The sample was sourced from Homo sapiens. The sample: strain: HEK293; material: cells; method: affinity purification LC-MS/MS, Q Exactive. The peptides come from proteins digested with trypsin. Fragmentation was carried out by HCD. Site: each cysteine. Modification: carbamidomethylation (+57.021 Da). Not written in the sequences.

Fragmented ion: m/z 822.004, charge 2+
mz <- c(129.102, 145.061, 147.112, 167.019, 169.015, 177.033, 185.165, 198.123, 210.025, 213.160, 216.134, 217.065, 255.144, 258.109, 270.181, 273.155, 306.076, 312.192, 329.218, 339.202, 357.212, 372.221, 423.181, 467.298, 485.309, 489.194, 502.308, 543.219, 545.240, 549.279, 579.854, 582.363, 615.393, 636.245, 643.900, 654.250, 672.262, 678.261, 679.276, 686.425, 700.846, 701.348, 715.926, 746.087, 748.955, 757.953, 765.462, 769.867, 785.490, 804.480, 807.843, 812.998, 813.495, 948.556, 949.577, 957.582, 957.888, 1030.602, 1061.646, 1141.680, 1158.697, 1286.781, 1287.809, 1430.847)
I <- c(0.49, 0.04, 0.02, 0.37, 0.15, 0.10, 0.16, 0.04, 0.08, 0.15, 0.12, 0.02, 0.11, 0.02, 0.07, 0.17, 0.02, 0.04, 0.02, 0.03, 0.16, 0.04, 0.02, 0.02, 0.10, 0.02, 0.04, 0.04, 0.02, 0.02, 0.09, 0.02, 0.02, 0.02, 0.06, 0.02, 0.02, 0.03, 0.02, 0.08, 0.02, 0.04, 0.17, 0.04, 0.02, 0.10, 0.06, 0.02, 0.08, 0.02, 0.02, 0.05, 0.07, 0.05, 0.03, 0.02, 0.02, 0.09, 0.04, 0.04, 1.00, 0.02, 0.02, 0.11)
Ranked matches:
1) IVGSKPLYVALAQRK [near certain]
Intensity explained: 72%; Cleavages seen: 12 of 14; Source protein: Polyadenylate-binding protein 4 (PABPC4, Q13310); Position in protein: 357-371; Observed mass: 1641.993 Da; Stretches of unproven order: A12-R14
Peaks accounted for: 147.112 is y1 | 502.308 is y4 | 615.393 is y5 | 686.425 is y6 | 785.490 is y7 | 948.556 is y8 | 1061.646 is y9 | 1158.697 is y10 | 579.854 is y10^2 | 1286.781 is y11 | 643.900 is y11^2 | 1430.847 is y13 | 715.926 is y13^2 | 765.462 is y14^2 | 213.160 is b2 | 270.181 is b3 | 357.212 is b4 | 485.309 is b5 | 582.363 is b6 | 957.582 is b9 | 748.955 is b14^2 | 129.102 is y1-18 | 339.202 is b4-18 | 467.298 is b5-18 | 185.165 is a2 | 329.218 is a4 | 812.998 is prec-18^2 | 813.495 is prec-17^2 | 145.061 is internal GS | 198.123 is internal SK-18 | 216.134 is internal SK | 255.144 is internal GSK-18 | 273.155 is internal GSK | 372.221 is internal VGSK